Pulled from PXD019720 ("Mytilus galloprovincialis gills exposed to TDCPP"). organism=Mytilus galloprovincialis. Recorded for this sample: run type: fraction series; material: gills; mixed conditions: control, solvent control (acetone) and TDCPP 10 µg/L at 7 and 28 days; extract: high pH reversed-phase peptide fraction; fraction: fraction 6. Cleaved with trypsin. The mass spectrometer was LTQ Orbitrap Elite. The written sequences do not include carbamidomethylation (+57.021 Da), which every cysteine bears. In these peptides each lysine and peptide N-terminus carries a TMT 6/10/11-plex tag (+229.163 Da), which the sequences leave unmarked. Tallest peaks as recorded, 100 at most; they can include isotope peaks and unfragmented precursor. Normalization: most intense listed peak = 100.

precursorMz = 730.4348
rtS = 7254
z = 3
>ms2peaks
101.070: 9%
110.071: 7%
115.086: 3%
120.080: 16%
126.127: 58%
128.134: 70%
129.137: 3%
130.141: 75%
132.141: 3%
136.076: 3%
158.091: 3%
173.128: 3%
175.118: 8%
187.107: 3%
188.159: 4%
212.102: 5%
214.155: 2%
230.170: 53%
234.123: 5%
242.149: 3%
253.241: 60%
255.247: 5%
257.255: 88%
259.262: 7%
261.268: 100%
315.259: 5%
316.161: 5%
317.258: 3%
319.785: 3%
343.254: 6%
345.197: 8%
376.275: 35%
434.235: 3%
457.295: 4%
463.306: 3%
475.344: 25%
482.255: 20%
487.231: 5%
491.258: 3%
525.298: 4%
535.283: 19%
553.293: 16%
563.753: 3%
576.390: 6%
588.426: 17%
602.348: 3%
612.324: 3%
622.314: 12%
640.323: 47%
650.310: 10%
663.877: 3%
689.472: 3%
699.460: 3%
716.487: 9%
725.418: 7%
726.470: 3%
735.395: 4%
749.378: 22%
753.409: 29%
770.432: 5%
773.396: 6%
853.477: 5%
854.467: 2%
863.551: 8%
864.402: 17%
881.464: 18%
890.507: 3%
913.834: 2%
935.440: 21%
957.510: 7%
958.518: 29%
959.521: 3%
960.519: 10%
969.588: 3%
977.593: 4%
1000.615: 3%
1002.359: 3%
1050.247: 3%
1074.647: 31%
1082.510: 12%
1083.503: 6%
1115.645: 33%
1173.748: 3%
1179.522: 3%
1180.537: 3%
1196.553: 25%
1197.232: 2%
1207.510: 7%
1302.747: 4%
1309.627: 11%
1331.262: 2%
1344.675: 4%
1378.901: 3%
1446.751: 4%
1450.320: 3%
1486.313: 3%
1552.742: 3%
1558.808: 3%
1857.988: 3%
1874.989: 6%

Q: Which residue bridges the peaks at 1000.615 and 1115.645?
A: A difference of 115.030 is observed; it matches aspartate (D), residue mass 115.027.

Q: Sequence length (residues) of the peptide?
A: 13 residues in total.

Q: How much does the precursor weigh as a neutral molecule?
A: By the relation M = (m/z − 1.00728) × 3, M is 2188.283 Da.

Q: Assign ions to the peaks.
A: [(101.070, "Imm-Q"), (120.080, "Imm-F"), (126.127, "reporter"), (128.134, "reporter"), (129.137, "reporter"), (130.141, "reporter"), (230.170, "tag ion"), (315.259, "a1"), (343.254, "b1"), (376.275, "y1"), (457.295, "b2"), (475.344, "y2"), (588.426, "y3"), (663.877, "b8(2+)"), (699.460, "y4-NH3"), (716.487, "y4"), (863.551, "y5"), (977.593, "y6"), (1000.615, "b5"), (1074.647, "y7"), (1115.645, "b6")]

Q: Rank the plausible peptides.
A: LNKEGDPNFQIVK
Chance of being right: 99%
Probably mixed in: DHASIQINFADVDTTTGR (3+, m/z 730.70): y1 175.118, y4 434.235, b2 482.255, y5 535.283, b3 553.293, b4 640.323, y6 650.310, y7 749.378, b5 753.409, y8 864.402, b6 881.464, y9 935.440, y10 1082.510, y11 1196.553, y12 1309.627